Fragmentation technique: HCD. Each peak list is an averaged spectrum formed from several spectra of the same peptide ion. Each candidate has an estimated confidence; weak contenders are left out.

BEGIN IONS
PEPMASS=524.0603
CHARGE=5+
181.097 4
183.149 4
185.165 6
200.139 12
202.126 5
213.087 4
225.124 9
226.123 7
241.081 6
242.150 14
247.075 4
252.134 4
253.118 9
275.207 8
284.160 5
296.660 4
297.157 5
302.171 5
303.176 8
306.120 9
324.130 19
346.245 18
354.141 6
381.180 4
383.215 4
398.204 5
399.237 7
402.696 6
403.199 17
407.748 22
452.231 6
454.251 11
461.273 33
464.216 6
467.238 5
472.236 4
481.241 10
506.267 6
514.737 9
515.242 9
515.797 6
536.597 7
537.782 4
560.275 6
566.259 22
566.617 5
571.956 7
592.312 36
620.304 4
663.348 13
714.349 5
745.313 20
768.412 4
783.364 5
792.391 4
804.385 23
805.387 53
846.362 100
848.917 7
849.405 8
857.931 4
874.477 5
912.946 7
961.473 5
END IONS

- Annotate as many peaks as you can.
  275.207 [y2], 346.245 [y3], 461.273 [y4], 592.312 [y5], 296.660 [y5++], 663.348 [y6], 792.391 [y7], 324.130 [b3], 381.180 [b7++], 961.473 [b9], 481.241 [b9++], 537.782 [b10++], 714.349 [b13++], 848.917 [b16++], 912.946 [b17++], 306.120 [b3-H2O], 472.236 [b9-H2O++], 354.141 [int. SEH], 398.204 [int. PTAQ], 849.405 [b16++ isotope]

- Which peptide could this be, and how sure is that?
  ADHPKPDSLISEHPTAQEAMDAKK, probability 99%

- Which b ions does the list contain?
  b3, b7, b9, b10, b13, b16 and b17.

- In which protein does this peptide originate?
  Uncharacterized protein YaiA (yaiA, P0AAN5), residues 32 to 55.

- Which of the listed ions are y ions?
  y2, y3, y4, y5, y6 and y7.